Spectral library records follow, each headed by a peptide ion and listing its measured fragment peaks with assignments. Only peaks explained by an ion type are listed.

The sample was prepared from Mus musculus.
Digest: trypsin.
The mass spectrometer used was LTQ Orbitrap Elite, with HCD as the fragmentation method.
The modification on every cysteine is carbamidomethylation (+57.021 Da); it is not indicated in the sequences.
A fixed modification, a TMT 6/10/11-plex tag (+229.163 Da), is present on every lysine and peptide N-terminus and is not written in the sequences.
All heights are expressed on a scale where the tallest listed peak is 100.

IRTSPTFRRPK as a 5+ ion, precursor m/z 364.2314
112.087 | 13 <imm(R-NH3)>
120.081 | 37 <imm(F)>
230.171 | 100 <whole tag>
250.182 | 14 <b2 2+>
300.706 | 13 <b3 2+>
315.218 | 8 <y3 2+>
315.259 | 10 <a1>
335.217 | 9 <b4-H2O 2+>
343.255 | 15 <b1>
344.222 | 95 <b4 2+>
376.278 | 23 <y1>
377.572 | 17 <y7 3+>
384.757 | 18 <y4-NH3 2+>
406.583 | 18 <y8 3+>
434.267 | 9 <b6-H2O 2+>
440.266 | 15 <y9 3+>
443.270 | 14 <b6 2+>
458.288 | 38 <y5-NH3 2+>
473.331 | 30 <y2>
508.815 | 24 <y6-NH3 2+>
557.342 | 8 <y7-NH3 2+>
Match probability: 99%